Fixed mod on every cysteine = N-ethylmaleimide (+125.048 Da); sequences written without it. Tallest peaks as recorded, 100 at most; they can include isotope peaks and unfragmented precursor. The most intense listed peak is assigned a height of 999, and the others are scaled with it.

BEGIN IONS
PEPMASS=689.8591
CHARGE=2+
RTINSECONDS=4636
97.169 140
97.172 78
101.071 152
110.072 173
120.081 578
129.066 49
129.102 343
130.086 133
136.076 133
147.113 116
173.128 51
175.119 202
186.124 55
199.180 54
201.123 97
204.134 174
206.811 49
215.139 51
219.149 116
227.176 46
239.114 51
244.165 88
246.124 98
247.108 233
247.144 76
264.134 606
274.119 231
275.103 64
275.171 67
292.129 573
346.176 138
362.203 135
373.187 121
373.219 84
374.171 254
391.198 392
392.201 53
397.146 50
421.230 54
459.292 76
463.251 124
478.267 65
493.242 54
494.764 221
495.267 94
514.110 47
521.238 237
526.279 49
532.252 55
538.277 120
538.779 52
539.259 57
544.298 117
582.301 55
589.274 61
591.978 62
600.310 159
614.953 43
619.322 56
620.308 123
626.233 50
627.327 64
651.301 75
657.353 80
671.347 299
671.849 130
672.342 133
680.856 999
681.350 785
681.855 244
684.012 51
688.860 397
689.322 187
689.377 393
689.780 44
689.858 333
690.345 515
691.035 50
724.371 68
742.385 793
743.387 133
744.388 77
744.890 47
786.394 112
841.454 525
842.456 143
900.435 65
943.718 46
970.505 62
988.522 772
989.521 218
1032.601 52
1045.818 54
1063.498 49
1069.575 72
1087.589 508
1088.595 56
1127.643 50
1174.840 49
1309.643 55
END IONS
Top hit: QYVFVAAHTSAGK, high
Mods: none; Calculated monoisotopic mass: 1377.7041 Da; Precursor error: -0.3 ppm; Intensity explained: 65%; Backbone bonds with an ion: 11 of 12; Organism: Drosophila melanogaster
Labelled peaks: 101.071: a1, 110.072: imm. H, 120.081: imm. F, 129.066: int(AG), 129.102: y1-H2O, 130.086: y1-NH3, 136.076: imm. Y, 147.113: y1, 186.124: y2-H2O, 204.134: y2, 219.149: int(VF-CO), 239.114: int(HT), 247.144: int(VF), 264.134: a2, 274.119: b2-H2O, 275.103: b2-NH3, 275.171: y3, 292.129: b2, 362.203: y4, 373.187: b3-H2O, 374.171: b3-NH3, 391.198: b3, 392.201: b3 M+1, 421.230: y9++, 463.251: y5, 494.764: y10++, 495.267: y10++ M+1, 521.238: b4-NH3, 544.298: y11++, 582.301: y6-H2O, 600.310: y6, 619.322: b5-H2O, 620.308: b5-NH3, 671.347: y7, 680.856: precursor-H2O++, 689.858: precursor++, 724.371: y8-H2O, 742.385: y8, 743.387: y8 M+1, 744.388: y8 M+2, 841.454: y9, 842.456: y9 M+1, 970.505: y10-H2O, 988.522: y10, 989.521: y10 M+1, 1069.575: y11-H2O, 1087.589: y11, 1088.595: y11 M+1

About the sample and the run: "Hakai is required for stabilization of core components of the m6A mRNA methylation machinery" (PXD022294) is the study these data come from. The sample comes from Drosophila melanogaster. S2R+ cells depleted by dsRNA over 6 days, MG132 for 6 h before RIPA lysis; SILAC heavy/light lysates mixed 1:1, in-gel trypsin digestion, C18 StageTips; LC-MS/MS on Q Exactive Plus, MaxQuant quantification. Conditions of this sample: strain: S2R+; material: cells; genotype: control knockdown (lacZ dsRNA). Cleavage enzyme: trypsin. Fragmentation: HCD; instrument: Q Exactive Plus.